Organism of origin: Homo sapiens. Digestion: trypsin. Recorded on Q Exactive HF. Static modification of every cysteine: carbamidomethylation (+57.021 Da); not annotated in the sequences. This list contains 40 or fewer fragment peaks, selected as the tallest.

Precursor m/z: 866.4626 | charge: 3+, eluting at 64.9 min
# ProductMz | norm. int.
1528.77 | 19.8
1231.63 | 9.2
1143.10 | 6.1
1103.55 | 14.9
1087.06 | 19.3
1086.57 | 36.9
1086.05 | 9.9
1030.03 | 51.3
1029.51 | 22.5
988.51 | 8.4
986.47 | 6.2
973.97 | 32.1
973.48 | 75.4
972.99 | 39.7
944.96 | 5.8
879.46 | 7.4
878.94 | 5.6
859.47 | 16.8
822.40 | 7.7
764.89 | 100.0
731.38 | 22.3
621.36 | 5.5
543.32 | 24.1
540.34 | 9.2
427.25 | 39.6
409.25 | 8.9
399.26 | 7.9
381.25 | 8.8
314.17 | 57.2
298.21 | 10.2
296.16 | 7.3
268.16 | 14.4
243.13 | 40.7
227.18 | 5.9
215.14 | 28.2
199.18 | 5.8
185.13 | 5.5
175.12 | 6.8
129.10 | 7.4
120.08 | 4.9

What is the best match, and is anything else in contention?
ELAILLGMLDPAEKDEKGMPVTAR (firm)

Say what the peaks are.
y1	175.12
int LA	185.13
int IL-CO	199.18
a2	215.14
int IL	227.18
b2	243.13
b3-H2O	296.16
int LAI	298.21
b3	314.17
a4	399.26
b4-H2O	409.25
b4	427.25
b5	540.34
y5	543.32
y7	731.38
y14^2	764.89
y15^2	822.40
y8	859.47
y16^2	878.94
y18^2	972.99
y18^2 M+1	973.48
y9	988.51
y19^2	1029.51
y20^2	1086.05
y10	1103.55
y11	1231.63
y14	1528.77

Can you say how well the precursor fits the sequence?
Referenced to the computed m/z of 866.4608, the error is +2.1 ppm.